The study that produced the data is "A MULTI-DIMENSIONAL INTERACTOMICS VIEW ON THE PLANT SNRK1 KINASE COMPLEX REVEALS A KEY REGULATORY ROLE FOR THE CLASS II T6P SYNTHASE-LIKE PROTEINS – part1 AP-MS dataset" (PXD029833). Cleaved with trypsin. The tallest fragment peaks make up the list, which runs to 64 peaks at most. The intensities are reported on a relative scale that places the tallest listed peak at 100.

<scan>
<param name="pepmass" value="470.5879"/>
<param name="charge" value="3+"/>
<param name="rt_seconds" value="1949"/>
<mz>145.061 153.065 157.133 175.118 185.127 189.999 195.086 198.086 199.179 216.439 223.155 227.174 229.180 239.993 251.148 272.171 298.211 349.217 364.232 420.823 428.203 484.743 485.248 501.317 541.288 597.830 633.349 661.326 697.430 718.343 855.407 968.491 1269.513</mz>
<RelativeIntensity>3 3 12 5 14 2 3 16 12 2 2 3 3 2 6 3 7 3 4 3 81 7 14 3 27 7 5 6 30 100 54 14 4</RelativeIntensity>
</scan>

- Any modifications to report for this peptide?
  No modification to report.

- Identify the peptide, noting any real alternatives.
  GSAILIHGQEQTR [99%]

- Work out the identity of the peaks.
  b2	145.061
int. AI-CO	157.133
y1	175.118
int. AI	185.127
int. HG	195.086
b3-H2O	198.086
int. IL-CO	199.179
int. IH-CO	223.155
int. IL	227.174
int. IH	251.148
int. AIL	298.211
int. LIH	364.232
y7 2+	428.203
y8 2+	484.743
y9 2+	541.288
y10 2+	597.830
y11 2+	633.349
y5	661.326
y6	718.343
y7	855.407
y8	968.491

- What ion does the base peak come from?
  mz=718.343; ion=y6; description=the last 6 residues (GQEQTR), charge 1+

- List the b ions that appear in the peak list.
  b2.

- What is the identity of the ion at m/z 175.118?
  The identity of the m/z 175.118 peak is y1: the last residue (R), charge 1+.

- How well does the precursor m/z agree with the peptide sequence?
  The calculated value is m/z 470.5880, and the resulting error is -0.3 ppm.